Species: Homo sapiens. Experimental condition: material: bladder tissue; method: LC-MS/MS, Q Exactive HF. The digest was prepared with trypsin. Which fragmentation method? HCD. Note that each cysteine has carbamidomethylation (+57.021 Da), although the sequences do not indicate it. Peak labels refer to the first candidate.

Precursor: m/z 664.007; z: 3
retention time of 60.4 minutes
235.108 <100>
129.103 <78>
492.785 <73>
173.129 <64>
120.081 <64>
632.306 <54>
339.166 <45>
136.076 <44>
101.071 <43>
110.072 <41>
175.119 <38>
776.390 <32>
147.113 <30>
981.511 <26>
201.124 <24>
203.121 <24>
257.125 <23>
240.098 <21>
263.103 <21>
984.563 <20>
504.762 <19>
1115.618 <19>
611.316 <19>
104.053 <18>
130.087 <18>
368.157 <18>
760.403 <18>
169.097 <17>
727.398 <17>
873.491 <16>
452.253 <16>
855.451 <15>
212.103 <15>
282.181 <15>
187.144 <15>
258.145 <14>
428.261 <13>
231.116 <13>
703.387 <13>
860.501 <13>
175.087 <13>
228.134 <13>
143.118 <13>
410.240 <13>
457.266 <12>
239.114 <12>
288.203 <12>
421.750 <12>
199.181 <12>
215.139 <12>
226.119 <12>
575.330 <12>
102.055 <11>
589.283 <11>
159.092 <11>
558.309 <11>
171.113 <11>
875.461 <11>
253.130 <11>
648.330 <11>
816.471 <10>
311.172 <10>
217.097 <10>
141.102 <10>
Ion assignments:
147.113 → y1
632.306 → y5
760.403 → y6
873.491 → y7
1115.618 → y9
558.309 → y9²⁺
263.103 → b2
129.103 → y1-H2O
130.087 → y1-NH3
258.145 → y2-NH3
855.451 → y14-NH3²⁺
235.108 → a2
101.071 → imm. Q
102.055 → imm. E
104.053 → imm. M
120.081 → imm. F
Candidate sequences:
#1 DFQQQQVLELKPMEQK via the M+1 peak - toss-up, 55%
#2 DFQQQ[Deamidated]QVLELKPMEQK - long shot, 10%
#3 DFQQQQ[Deamidated]VLELKPMEQK - long shot, 10%
#4 DFQQ[Deamidated]QQVLELKPMEQK - long shot, 10%
Protein match: Nesprin-2 (SYNE2, Q8WXH0)
Neutral mass: 1988.999 Da (M+1 peak)